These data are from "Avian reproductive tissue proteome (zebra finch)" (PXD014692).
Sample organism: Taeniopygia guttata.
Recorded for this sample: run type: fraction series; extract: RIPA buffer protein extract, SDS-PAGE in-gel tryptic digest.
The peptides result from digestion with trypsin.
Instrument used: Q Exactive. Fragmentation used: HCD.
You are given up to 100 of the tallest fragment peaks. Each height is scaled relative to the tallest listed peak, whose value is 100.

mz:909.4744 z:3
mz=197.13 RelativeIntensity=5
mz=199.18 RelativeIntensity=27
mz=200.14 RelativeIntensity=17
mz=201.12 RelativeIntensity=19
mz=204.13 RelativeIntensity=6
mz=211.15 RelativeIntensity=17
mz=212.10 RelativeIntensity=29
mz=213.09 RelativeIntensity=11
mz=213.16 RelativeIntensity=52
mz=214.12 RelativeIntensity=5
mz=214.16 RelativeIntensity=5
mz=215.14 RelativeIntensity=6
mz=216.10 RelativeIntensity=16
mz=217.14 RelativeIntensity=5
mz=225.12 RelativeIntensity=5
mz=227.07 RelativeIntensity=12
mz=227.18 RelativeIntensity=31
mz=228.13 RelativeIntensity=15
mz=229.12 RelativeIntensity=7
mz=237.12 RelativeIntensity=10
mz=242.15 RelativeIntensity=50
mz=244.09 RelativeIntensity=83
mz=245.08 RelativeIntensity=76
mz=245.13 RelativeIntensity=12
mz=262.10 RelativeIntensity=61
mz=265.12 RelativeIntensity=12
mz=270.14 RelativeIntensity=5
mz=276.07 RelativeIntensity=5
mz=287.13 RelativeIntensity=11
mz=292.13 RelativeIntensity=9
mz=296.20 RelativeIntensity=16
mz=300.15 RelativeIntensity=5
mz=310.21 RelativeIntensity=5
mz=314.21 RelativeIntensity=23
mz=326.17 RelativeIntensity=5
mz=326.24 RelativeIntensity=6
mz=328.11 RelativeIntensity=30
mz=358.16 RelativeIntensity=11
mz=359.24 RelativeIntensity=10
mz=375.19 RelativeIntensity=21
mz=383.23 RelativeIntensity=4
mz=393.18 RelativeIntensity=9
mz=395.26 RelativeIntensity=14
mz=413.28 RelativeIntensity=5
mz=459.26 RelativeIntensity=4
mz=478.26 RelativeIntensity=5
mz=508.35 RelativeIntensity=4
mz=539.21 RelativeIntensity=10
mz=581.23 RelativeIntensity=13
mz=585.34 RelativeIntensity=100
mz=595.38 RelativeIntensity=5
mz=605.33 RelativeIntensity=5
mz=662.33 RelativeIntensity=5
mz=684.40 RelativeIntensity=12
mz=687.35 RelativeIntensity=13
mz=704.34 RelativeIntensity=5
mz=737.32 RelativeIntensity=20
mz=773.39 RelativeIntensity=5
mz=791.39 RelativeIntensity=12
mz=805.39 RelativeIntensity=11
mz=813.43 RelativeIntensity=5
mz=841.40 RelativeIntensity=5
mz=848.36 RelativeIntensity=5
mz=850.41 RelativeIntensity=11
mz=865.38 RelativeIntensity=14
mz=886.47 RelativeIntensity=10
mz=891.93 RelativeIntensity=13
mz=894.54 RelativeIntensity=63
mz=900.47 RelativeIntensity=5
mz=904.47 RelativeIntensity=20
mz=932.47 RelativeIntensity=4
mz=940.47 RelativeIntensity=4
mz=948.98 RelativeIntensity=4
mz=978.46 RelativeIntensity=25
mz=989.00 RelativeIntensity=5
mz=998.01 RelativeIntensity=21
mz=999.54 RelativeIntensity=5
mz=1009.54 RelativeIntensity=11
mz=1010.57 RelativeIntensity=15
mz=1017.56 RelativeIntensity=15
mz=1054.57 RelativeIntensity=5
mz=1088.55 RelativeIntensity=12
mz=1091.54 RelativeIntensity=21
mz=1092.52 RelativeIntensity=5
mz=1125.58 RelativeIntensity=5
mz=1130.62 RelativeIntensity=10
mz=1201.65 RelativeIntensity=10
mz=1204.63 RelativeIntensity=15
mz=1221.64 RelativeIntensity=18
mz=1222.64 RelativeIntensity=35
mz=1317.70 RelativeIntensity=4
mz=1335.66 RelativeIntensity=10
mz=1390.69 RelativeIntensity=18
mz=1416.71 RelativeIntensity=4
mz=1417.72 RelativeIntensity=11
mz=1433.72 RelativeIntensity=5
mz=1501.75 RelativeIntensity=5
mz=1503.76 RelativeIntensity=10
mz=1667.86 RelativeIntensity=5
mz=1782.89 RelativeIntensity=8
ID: IVTYQGELLLQGVHDNVDIMLLQD (90%)
Formula: C121H196N30O39S | Explained intensity: 31% | Backbone bonds with an ion: 11 of 23 | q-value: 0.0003 | Protein match: Costars family protein ABRACL (ABRACL, H0ZKZ3) | Position in protein: 145-168 | Precursor neutral mass: 2725.401 Da
Peaks accounted for: 262.10 is y2; 375.19 is y3; 1125.58 is y20++; 213.16 is b2; 314.21 is b3; 605.33 is b5; 791.39 is b7; 904.47 is b8; 1017.56 is b9; 998.01 is b18++; 1054.57 is b19++; 244.09 is y2-H2O; 245.08 is y2-NH3; 358.16 is y3-NH3; 296.20 is b3-H2O; 459.26 is b4-H2O; 773.39 is b7-H2O; 886.47 is b8-H2O; 999.54 is b9-H2O; 989.00 is b18-H2O++; 300.15 is internal GEL; 393.18 is internal TYQ